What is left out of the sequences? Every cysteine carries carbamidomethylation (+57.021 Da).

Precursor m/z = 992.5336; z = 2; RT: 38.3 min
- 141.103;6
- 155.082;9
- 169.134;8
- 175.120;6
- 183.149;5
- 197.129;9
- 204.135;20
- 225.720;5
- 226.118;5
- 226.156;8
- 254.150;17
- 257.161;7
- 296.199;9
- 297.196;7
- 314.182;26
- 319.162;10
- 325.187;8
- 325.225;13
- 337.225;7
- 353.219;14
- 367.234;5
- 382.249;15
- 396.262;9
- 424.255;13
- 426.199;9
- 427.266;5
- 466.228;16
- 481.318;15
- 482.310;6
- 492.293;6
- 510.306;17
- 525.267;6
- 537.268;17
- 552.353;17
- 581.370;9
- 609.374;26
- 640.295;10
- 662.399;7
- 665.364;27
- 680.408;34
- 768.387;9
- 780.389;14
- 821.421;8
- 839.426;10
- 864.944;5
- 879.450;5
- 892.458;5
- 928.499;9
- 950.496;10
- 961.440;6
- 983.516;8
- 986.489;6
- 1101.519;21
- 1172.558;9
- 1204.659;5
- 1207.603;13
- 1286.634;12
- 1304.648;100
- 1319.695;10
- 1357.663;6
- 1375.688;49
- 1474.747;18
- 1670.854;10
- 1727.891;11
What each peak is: 204.135 (y2 +GK), 319.162 (y3 +D), 466.228 (y4 +F), 537.268 (y5 +A), 665.364 (y6 +K), 780.389 (y7 +D), 879.450 (y8 +V), 950.496 (y9 +A), 1207.603 (y12 +GAE), 1304.648 (y13 +P), 1375.688 (y14 +A), 1474.747 (y15 +V), 1670.854 (y17 +PV), 1727.891 (y18 +G), 928.499 (y19++ +K), 257.161 (b3 +GAK), 314.182 (b4 +G), 510.306 (b6 +PV), 609.374 (b7 +V), 680.408 (b8 +A), 1204.659 (b14), 1319.695 (b15 +D), 1286.634 (y13-H2O), 1357.663 (y14-H2O), 492.293 (b6-H2O), 662.399 (b8-H2O), 482.310 (a6), 983.516 (precursor-H2O++), 155.082 (GP internal), 169.134 (PV-CO internal), 197.129 (PV internal), 226.118 (APG internal), 254.150 (GPV internal), 296.199 (PVV internal), 325.187 (VAPG internal), 353.219 (GPVV internal), 367.234 (PVVA internal), 426.199 (PGAEA internal), 525.267 (PGAEAV internal)
What it could be: {"GAKGPVVAPGAEAVDKAFDGK": 0.99}
Chemical formula: C88H142N24O28
Calculated monoisotopic mass: 1983.0425 Da
Matched intensity: 72%
Order not shown by the fragments: G1-A2, P5-V6, G10-E12, G20-K21

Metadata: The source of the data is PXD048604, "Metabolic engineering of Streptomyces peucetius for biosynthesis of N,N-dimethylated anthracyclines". The biological material was derived from Streptomyces peucetius subsp. caesius. Digestion: trypsin. Fragmentation by HCD; spectra measured on Q Exactive HF.